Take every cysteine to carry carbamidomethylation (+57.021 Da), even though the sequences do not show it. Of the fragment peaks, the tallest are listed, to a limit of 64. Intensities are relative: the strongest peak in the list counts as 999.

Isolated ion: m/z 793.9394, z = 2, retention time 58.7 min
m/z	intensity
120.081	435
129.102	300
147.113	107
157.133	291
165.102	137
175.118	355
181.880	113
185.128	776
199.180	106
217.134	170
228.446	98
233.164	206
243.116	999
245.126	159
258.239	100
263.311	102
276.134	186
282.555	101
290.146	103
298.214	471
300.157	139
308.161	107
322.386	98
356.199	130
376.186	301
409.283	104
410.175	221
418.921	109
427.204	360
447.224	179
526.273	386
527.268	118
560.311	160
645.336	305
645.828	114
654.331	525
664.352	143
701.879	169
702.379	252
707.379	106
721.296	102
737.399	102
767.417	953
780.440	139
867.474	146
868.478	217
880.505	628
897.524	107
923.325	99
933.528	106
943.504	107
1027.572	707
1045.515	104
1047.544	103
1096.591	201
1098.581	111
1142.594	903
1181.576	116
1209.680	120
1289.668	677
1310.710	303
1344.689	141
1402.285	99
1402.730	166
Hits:
* LALFDFLLQVHDR, probability 99%
Mods: none
Molecular formula: C75H115N19O19
Explained intensity: 60%
Cleavages seen: 12 of 12
Fragment assignments:
175.118,y1
290.146,y2
427.204,y3
526.273,y4
654.331,y5
767.417,y6
880.505,y7
1027.572,y8
1142.594,y9
1289.668,y10
645.336,y10^2
1402.730,y11
701.879,y11^2
737.399,y12^2
185.128,b2
298.214,b3
560.311,b5
707.379,b6
410.175,y3-NH3
157.133,a2
376.186,internal-LFD
447.224,internal-ALFD
120.081,Imm-F
702.379,y11^2 isotope

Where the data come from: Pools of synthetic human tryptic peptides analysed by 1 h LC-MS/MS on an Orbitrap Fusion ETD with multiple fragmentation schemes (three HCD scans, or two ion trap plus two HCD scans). The sample: run type: standard. The spectra were recorded with HCD fragmentation. The peptides are synthetic standards.